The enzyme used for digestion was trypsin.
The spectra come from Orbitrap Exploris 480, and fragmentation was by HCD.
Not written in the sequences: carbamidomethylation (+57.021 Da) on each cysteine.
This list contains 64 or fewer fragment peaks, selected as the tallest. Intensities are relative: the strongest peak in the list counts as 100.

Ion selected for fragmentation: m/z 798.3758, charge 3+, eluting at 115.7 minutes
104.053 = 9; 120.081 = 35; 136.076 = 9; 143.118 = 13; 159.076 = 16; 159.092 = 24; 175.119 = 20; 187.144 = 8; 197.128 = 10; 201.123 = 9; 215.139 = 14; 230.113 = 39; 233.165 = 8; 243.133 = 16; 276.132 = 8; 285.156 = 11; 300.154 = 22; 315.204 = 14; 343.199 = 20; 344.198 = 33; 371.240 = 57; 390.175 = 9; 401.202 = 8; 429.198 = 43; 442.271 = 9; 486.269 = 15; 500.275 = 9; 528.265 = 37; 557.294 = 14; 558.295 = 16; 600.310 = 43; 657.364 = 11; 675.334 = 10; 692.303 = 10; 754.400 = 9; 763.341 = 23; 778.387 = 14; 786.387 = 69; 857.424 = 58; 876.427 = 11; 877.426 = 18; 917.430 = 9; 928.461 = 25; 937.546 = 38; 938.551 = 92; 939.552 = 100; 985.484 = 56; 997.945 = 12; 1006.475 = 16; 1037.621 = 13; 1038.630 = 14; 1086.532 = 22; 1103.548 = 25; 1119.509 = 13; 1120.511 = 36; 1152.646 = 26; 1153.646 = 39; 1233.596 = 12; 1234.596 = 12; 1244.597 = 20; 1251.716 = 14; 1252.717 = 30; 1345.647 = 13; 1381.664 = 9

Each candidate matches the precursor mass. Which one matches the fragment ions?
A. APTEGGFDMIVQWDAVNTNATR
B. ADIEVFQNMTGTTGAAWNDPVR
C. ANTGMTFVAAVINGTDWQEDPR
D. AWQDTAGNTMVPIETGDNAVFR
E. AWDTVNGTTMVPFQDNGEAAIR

B fits best.

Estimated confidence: very strong
Peaks accounted for: 104.053 (imm. M), 120.081 (imm. F), 159.076 (a2), 159.092 (imm. W), 175.119 (y1), 197.128 (int PV), 230.113 (int TGA), 243.133 (int IE), 276.132 (int FQ), 300.154 (b3), 371.240 (y3), 390.175 (int FQN), 401.202 (a4), 429.198 (b4), 486.269 (y4), 528.265 (b5), 600.310 (y5), 675.334 (b6), 786.387 (y6), 857.424 (y7), 917.430 (b8), 928.461 (y8), 985.484 (y9), 1086.532 (y10), 1244.597 (y12), 1345.647 (y13)
Looks chimeric with: ITFINEIADLCER [z=2] - 215.139 (b2), 692.303 (y5), 763.341 (y6), 876.427 (y7), 1119.509 (y9)